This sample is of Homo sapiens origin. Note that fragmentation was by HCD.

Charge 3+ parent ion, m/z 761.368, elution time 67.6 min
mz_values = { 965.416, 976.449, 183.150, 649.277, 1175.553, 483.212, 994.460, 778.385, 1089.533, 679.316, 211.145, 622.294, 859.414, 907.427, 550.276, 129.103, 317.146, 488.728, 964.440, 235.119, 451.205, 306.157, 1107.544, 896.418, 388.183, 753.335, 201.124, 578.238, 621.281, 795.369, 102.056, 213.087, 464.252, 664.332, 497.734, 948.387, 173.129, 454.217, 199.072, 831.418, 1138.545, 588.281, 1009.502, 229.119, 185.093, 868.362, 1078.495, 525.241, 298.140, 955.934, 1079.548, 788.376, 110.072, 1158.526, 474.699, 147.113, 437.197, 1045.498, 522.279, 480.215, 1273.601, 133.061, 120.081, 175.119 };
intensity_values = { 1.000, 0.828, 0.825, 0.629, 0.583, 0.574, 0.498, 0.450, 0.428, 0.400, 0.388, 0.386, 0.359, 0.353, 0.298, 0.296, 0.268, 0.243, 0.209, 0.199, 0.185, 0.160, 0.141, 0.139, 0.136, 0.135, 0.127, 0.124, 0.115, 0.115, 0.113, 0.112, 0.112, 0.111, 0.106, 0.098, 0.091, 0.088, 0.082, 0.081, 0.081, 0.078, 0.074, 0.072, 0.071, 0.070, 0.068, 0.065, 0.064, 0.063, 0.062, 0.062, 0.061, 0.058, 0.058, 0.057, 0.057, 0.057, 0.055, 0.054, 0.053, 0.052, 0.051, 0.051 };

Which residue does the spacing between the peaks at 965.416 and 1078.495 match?
With a residue mass of 113.084, leucine or isoleucine (L/I) matches the gap of 113.079.

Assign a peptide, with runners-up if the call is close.
NAQHVEVESIPLPDMPHAPSN
Conf.: very high, 99%

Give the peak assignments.
| m/z | ion |
|---|---|
| 102.056 | Imm-E |
| 110.072 | Imm-H |
| 133.061 | y1 |
| 173.129 | internal SI-CO |
| 183.150 | internal IP-CO |
| 185.093 | internal PS |
| 201.124 | internal SI |
| 211.145 | internal IP |
| 213.087 | internal PD |
| 229.119 | internal VE |
| 235.119 | internal PH |
| 306.157 | internal PHA |
| 317.146 | y3 |
| 388.183 | y4 |
| 437.197 | internal MPHA |
| 451.205 | b4 |
| 454.217 | b8++ |
| 474.699 | y9-NH3++ |
| 483.212 | y9++ |
| 488.728 | b9-H2O++ |
| 497.734 | b9++ |
| 522.279 | a5 |
| 525.241 | y5 |
| 550.276 | b5 |
| 578.238 | internal PDMPH |
| 588.281 | y11++ |
| 622.294 | y6 |
| 649.277 | internal PDMPHA |
| 679.316 | b6 |
| 753.335 | y7 |
| 778.385 | b7 |
| 868.362 | y8 |
| 907.427 | b8 |
| 948.387 | y9-NH3 |
| 965.416 | y9 |
| 976.449 | b9-H2O |
| 994.460 | b9 |
| 1078.495 | y10 |
| 1079.548 | a10 |
| 1089.533 | b10-H2O |
| 1107.544 | b10 |
| 1158.526 | y11-NH3 |
| 1175.553 | y11 |

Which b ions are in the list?
b4, b5, b6, b7, b8, b9 and b10.

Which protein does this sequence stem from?
WW domain-binding protein 11 (WBP11, Q9Y2W2), residues 130 to 150.

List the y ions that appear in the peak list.
y1, y3, y4, y5, y6, y7, y8, y9, y10 and y11.

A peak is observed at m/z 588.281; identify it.
At m/z 588.281: y11++, corresponding to the last 11 residues (PLPDMPHAPSN), charge 2+.